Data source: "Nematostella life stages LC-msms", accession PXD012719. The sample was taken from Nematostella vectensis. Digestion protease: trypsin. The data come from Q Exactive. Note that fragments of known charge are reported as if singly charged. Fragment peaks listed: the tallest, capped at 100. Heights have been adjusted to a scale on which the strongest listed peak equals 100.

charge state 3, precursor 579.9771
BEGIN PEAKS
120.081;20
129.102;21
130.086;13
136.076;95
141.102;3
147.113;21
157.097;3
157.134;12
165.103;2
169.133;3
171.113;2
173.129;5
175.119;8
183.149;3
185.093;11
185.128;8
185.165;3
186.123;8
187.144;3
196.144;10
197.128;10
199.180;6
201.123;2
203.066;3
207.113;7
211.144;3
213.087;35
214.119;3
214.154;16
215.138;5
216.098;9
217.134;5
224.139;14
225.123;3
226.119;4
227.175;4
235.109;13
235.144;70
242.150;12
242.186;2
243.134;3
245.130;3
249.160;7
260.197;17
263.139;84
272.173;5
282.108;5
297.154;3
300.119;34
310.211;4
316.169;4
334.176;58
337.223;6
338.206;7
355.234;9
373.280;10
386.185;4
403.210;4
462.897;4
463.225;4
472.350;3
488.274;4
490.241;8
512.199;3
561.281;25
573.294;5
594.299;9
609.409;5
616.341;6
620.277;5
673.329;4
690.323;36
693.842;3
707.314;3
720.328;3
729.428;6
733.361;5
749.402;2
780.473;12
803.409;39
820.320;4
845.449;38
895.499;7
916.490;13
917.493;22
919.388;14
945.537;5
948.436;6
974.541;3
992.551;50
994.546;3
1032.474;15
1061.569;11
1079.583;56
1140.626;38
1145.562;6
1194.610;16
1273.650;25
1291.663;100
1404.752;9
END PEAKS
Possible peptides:
1) VYALPDSPDGNHVLLK 99%
Calculated mass: 1736.9097 Da
Mass error: -0.2 ppm
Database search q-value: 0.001
Precursor neutral mass: 1736.909 Da
Cleavage: one end was not made by the enzyme
Stretches of unproven order: V1-Y2, G10-N11
Fragment assignments: y1-H2O 129.102, y1-NH3 130.086, imm. Y 136.076, y1 147.113, SP-CO internal 157.097, AL-CO internal 157.134, LP-CO internal 183.149, SP internal 185.093, AL internal 185.128, y3^2 187.144, LL-CO internal 199.180, DS internal 203.066, YA-CO internal 207.113, LP internal 211.144, PD internal 213.087, LL internal 227.175, YA internal 235.109, a2 235.144, y2-H2O 242.186, b2-H2O 245.130, y2 260.197, b2 263.139, PDS-H2O internal 282.108, PDS internal 300.119, b3-H2O 316.169, b3 334.176, y3 373.280, y4 472.350, PDSPD internal 512.199, y5 609.409, PDGNHV internal 620.277, y7 780.473, y8 895.499, y9-H2O 974.541, y9 992.551, y10-H2O 1061.569, y10 1079.583, y11 1194.610, y12-H2O 1273.650, y12 1291.663, y13 1404.752